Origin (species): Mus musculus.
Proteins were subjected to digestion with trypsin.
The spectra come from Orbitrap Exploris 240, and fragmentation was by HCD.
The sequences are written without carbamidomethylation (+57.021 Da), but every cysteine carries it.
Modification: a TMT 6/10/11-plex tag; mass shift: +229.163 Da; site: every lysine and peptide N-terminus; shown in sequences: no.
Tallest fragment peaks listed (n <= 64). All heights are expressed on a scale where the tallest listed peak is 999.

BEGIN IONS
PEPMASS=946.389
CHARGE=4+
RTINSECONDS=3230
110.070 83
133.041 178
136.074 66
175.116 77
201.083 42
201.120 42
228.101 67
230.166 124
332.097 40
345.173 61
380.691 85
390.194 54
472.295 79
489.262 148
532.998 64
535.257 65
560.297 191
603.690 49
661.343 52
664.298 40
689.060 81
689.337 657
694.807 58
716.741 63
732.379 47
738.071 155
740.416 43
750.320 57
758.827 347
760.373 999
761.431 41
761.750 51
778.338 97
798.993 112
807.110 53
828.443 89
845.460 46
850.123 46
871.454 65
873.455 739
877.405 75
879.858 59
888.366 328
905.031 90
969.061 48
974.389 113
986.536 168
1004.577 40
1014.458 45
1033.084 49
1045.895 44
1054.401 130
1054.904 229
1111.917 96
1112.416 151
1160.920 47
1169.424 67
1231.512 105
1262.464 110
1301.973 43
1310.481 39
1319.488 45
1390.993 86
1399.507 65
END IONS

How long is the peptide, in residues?
The peptide is 31 residues long.

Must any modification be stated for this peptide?
None.

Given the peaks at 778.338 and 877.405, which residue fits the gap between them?
Observed 99.067, residue mass 99.068, matched to valine (V).

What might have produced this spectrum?
1. CVAEALLCNGQDDCGDGSDERGCHVNECLSR (99%)

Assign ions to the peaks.
110.07 [immonium H]; 133.04 [immonium C(cam)]; 175.12 [y1]; 201.08 [int(AE)]; 201.12 [int(LS)]; 230.17 [whole tag]; 332.10 [int(CNG)]; 390.19 [b1]; 489.26 [b2]; 535.26 [y4]; 560.30 [b3]; 661.34 [a4]; 664.30 [y5]; 689.34 [b4]; 732.38 [a5]; 750.32 [y12-NH3²⁺]; 758.83 [y12²⁺]; 760.37 [b5]; 778.34 [y6]; 845.46 [a6]; 873.46 [b6]; 877.41 [y7]; 879.86 [y15-NH3²⁺]; 888.37 [y15²⁺]; 974.39 [y17²⁺]; 986.54 [b7]; 1014.46 [y8]; 1045.90 [y18-NH3²⁺]; 1054.40 [y18²⁺]; 1054.90 [y18²⁺ iso1]; 1111.92 [y19²⁺]; 1112.42 [y19²⁺ iso1]; 1160.92 [y20-NH3²⁺]; 1169.42 [y20²⁺]; 1231.51 [y10]; 1310.48 [y23-NH3²⁺]

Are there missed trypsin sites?
It contains 1, located after R21.

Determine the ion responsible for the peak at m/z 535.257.
The identity of the m/z 535.257 peak is y4: the last 4 residues (CLSR), charge 1+.

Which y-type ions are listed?
y1, y4, y5, y6, y7, y8, y10, y12, y15, y17, y18, y19 and y20.